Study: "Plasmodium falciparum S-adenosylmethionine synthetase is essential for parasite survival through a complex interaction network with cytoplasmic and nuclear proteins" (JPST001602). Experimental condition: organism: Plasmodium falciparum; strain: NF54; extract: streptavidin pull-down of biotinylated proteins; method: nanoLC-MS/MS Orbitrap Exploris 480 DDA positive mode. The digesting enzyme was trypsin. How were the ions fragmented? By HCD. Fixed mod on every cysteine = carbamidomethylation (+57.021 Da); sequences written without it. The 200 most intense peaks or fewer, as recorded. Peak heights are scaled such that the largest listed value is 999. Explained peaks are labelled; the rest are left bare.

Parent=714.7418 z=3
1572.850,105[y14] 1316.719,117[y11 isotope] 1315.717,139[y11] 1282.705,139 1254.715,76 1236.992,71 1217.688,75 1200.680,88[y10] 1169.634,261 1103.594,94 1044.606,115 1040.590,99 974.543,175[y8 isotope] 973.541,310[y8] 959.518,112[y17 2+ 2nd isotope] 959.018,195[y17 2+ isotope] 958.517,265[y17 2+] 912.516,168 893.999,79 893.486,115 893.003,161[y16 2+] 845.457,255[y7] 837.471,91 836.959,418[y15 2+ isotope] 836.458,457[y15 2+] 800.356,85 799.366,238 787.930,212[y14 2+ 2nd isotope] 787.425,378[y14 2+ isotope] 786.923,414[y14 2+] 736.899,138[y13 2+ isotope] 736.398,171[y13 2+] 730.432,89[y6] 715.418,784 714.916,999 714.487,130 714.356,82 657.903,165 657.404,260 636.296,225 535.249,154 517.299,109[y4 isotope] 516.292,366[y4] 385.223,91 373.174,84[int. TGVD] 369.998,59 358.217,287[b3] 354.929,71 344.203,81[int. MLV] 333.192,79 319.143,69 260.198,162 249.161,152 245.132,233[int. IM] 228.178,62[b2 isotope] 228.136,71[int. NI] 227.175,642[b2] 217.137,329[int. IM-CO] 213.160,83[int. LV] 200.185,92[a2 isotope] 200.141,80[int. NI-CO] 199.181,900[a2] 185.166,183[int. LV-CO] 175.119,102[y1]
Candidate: LIMLVTGVDNIKDTIPFPR - 99%
Elemental formula: C98H164N24O27S | Monoisotopic mass: 2141.1918 Da | Matched intensity: 60% | Order not shown by the fragments: G7-V8, N10-I11, T14-I15, P16-P18